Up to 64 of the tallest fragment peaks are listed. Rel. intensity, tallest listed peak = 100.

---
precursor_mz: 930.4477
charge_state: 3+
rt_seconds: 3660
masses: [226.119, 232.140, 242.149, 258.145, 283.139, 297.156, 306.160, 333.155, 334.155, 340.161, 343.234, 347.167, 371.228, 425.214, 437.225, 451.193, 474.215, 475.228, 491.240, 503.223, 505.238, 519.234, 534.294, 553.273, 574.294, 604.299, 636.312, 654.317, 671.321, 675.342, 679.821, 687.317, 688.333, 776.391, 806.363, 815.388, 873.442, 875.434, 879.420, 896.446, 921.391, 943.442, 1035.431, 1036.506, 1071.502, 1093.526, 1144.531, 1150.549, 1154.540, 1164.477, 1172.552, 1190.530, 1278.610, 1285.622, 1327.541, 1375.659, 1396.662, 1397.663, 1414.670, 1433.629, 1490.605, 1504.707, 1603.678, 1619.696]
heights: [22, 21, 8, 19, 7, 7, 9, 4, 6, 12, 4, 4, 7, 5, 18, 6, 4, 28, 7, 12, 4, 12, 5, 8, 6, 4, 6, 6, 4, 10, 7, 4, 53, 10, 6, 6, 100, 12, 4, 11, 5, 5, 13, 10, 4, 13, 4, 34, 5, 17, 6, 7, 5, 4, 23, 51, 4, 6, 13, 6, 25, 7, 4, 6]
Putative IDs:
1. WFGGAPAQQQTLEPQGGYPTTVQDGR, high
Formula: C123H181N35O40
Theoretical neutral mass: 2788.3205 Da
Mass error: +0.3 ppm
Explained intensity: 72%
Protein: Lipoprotein (Pden_4100, A1B9H2)
Position in protein: 32-57
Fragment matches: 232.140 -> y_2; 347.167 -> y_3; 475.228 -> y_4; 574.294 -> y_5; 675.342 -> y_6; 776.391 -> y_7; 873.442 -> y_8; 437.225 -> y_8(2+); 1036.506 -> y_9; 1093.526 -> y_10; 1150.549 -> y_11; 1278.610 -> y_12; 1375.659 -> y_13; 688.333 -> y_13(2+); 1504.707 -> y_14; 334.155 -> b_2; 519.234 -> b_5; 815.388 -> b_8; 943.442 -> b_9; 1071.502 -> b_10; 1172.552 -> b_11; 1285.622 -> b_12; 1414.670 -> b_13; 679.821 -> y_13-NH3(2+); 1154.540 -> b_11-H2O; 1396.662 -> b_13-H2O; 306.160 -> a_2; 491.240 -> a_5; 226.119 -> internal PQ; 283.139 -> internal PQG; 297.156 -> internal PAQ; 333.155 -> internal FGGA; 340.161 -> internal PQGG; 425.214 -> internal PAQQ; 503.223 -> internal PQGGY; 553.273 -> internal PAQQQ; 654.317 -> internal PAQQQT; 1397.663 -> b_13-H2O 13C

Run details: This one is from Paracoccus denitrificans SD1. Experimental condition: material: cells. Protease for the digest: trypsin. Spectra were recorded on Orbitrap Exploris 480 using HCD fragmentation.